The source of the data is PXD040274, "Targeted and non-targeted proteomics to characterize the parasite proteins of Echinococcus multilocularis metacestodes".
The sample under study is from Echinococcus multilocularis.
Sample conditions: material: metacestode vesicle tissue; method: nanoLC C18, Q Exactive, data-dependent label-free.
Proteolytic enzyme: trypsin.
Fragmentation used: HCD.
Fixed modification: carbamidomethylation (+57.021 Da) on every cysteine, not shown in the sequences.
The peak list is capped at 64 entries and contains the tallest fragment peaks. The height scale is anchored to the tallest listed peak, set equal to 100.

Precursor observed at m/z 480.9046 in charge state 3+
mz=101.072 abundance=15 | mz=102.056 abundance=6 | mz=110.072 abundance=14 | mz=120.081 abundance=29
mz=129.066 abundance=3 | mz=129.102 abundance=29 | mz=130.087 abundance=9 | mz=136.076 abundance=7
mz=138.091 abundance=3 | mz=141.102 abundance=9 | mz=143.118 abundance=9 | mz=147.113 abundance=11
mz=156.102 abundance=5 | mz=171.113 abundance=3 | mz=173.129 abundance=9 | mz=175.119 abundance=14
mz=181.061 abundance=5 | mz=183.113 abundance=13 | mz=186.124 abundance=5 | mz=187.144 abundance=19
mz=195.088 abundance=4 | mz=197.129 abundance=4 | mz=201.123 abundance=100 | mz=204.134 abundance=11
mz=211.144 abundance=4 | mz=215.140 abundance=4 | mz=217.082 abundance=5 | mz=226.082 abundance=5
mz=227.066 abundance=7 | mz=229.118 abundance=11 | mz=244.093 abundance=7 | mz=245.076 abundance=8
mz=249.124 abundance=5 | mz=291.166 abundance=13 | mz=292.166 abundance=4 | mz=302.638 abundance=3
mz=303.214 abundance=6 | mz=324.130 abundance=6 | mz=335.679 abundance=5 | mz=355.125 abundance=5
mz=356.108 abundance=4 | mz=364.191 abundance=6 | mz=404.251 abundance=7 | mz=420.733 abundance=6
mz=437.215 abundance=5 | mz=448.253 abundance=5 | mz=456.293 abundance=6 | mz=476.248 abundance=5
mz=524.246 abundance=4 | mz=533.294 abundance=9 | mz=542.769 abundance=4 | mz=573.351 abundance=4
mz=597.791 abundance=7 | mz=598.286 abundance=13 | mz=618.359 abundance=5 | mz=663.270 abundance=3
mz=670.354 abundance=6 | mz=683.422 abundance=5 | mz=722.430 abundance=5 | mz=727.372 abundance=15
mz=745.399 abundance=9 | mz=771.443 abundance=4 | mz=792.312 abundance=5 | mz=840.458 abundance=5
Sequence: DLQDELGHELSGK [high, 99%]
PTMs: none
Monoisotopic mass: 1439.6892 Da
Precursor error: +1.9 ppm
Backbone bonds with an ion: 10 of 12
Source protein: Annexin (EmuJ_000243700, A0A087W1L5)
Position in protein: 37-49
Protein's organism: Echinococcus multilocularis
Precursor neutral mass: 1439.692 Da
Peak identities:
mz,ion
201.123,a2
129.102,y1-H2O
727.372,y7
101.072,Q immonium
110.072,H immonium
291.166,y3
598.286,y11-NH3²⁺
204.134,y2
147.113,y1
229.118,b2
143.118,int. LG-CO
130.087,y1-NH3
533.294,y5
245.076,int. DE
597.791,y11-H2O²⁺
227.066,int. DE-H2O
404.251,y4
244.093,int. QD
364.191,y7²⁺
420.733,y8²⁺
102.056,E immonium
324.130,int. GHE
670.354,y6
476.248,y9-H2O²⁺
217.082,int. DE-CO
186.124,y2-H2O
840.458,y8
335.679,y6²⁺
437.215,int. ELGH
195.088,int. GH
542.769,y10²⁺
171.113,int. LG